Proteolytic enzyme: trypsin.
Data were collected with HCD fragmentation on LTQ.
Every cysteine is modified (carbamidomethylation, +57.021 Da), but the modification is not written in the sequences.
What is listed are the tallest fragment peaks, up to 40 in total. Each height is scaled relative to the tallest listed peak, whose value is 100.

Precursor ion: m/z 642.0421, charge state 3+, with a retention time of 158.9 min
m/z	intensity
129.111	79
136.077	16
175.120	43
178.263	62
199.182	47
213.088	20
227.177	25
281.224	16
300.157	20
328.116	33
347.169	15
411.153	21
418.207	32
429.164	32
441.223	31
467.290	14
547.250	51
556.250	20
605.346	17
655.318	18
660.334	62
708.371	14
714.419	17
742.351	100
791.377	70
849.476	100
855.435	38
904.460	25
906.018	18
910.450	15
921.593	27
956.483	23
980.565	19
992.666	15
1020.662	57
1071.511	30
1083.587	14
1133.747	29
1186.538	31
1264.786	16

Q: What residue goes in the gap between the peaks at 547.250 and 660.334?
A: Observed 113.084, residue mass 113.084, matched to leucine or isoleucine (L/I).

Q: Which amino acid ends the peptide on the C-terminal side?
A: Arginine [R].

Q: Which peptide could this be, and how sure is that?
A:
- LLAIRPGLSVLMLEAGDR (prob. 0.99)

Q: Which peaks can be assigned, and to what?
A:
175.120 → y1+
199.182 → a2+
227.177 → b2+
347.169 → y3+
418.207 → y4+
547.250 → y5+
660.334 → y6+
791.377 → y7+
849.476 → y16++
904.460 → y8+
906.018 → y17++
921.593 → b9+
992.666 → a10+
1020.662 → b10+
1133.747 → b11+
1264.786 → b12+

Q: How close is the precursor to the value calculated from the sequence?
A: The mass error is +3.6 ppm, as the calculated m/z is 642.0398.